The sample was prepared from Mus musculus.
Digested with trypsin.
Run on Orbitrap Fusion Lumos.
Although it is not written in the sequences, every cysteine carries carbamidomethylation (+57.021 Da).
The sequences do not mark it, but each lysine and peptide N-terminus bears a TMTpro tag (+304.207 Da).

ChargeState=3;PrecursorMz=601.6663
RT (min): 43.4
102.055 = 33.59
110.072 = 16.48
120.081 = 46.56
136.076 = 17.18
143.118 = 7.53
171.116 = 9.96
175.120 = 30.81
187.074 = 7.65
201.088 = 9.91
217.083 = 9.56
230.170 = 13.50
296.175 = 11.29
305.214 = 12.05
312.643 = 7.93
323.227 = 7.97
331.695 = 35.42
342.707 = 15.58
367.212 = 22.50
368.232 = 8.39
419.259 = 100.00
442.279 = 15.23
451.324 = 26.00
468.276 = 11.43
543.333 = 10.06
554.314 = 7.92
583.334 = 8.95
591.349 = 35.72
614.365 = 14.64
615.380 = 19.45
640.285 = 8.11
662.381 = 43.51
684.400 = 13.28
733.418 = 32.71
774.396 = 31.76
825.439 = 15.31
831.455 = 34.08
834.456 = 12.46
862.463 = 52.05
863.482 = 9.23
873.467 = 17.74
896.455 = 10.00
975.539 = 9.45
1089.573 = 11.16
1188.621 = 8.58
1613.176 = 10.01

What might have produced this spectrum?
{"NPVSEVVCATGPLR": "99%"}

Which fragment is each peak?
102.06 is immonium E, 175.12 is y1, 305.21 is whole tag, 368.23 is y3-NH3, 419.26 is b1, 442.28 is y4, 543.33 is y5, 614.37 is y6, 615.38 is b3, 684.40 is b4-H2O, 774.40 is y7, 831.46 is b5, 873.47 is y8, 1188.62 is y11